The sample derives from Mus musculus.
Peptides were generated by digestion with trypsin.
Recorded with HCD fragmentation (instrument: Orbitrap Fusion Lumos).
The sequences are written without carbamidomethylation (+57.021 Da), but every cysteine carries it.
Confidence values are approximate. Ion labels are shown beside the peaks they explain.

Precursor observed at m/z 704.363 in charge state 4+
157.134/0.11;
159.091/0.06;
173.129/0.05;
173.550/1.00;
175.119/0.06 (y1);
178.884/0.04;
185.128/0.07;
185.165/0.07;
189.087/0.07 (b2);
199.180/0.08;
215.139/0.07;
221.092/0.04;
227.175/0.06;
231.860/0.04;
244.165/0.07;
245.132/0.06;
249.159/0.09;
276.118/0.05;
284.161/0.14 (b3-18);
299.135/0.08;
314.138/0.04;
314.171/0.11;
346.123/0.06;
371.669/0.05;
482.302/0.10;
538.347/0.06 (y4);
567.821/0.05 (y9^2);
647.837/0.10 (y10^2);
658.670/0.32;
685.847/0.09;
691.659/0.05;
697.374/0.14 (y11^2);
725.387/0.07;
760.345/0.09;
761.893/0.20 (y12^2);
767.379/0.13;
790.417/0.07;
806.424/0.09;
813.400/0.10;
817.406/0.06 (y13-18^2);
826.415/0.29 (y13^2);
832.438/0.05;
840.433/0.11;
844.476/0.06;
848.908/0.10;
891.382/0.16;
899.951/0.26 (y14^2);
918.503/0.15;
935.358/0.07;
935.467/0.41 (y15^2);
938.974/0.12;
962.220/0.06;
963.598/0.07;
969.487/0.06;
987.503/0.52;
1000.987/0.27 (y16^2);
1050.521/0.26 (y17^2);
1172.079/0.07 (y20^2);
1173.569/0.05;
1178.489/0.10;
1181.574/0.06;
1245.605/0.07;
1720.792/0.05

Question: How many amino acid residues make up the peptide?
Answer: Peptide length = 25 residues.

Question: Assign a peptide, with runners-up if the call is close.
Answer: STLVAGSVVMAFEEVCPDRIDLIHR (0.99)

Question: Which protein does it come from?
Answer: AP-3 complex subunit beta-1 (Ap3b1, Q9Z1T1), residues 200 to 224.

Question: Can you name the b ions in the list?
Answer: b2.